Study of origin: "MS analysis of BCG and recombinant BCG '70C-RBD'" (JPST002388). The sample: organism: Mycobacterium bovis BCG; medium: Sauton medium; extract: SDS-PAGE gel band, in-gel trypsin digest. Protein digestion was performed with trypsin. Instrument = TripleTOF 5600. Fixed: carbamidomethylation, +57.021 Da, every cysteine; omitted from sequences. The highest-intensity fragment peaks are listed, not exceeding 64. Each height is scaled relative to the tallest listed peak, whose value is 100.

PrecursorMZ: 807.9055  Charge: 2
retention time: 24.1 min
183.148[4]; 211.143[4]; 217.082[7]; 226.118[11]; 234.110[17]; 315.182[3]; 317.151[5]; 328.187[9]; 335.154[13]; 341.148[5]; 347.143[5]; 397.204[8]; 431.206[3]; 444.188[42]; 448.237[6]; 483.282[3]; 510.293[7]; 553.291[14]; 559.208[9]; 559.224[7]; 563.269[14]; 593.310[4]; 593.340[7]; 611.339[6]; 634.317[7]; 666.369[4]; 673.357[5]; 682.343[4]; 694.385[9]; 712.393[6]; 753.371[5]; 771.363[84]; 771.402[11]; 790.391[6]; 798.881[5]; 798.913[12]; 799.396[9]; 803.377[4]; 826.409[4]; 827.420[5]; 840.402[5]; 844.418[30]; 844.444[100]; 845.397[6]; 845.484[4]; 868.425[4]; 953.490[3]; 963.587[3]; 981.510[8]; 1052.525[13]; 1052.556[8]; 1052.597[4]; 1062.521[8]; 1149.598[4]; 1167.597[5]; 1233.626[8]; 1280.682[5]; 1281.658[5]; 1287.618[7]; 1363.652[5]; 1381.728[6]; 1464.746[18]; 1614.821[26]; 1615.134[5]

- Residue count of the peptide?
  14 residues.

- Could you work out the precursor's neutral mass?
  The calculation (m/z − 1.00728) × 2 returns 1613.796 Da.

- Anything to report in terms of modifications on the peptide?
  Yes, the peptide bears dioxidation on W6.

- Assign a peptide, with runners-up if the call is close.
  {"LVDPQW[Dioxidation]PLADLTTN": "90%"}

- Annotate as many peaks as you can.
  int PL-CO: 183.148
int PL: 211.143
y2-NH3+: 217.082
int PQ: 226.118
y2+: 234.110
y3-H2O+: 317.151
b3+: 328.187
y3+: 335.154
int DPQ: 341.148
int QW[Dioxidation]: 347.143
int PLAD: 397.204
y4-NH3+: 431.206
int PQW[Dioxidation]: 444.188
y4+: 448.237
int PLADL: 510.293
b5+: 553.291
int DPQW[Dioxidation]: 559.224
y5+: 563.269
int PLADLT: 611.339
y6+: 634.317
b6-H2O+: 753.371
b6+: 771.363
precursor-H2O++: 798.913
precursor-NH3++: 799.396
y8-H2O+: 826.409
y8-NH3+: 827.420
y8+: 844.444
b7+: 868.425
b8+: 981.510
b9+: 1052.556
y9+: 1062.521
b10-H2O+: 1149.598
b10+: 1167.597
b11+: 1280.682
y11+: 1287.618
b12-H2O+: 1363.652
b12+: 1381.728
b13-H2O+: 1464.746
precursor+: 1614.821

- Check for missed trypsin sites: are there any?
  None were missed.

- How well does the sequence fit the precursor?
  Theoretical m/z 807.9041; mass error +1.7 ppm.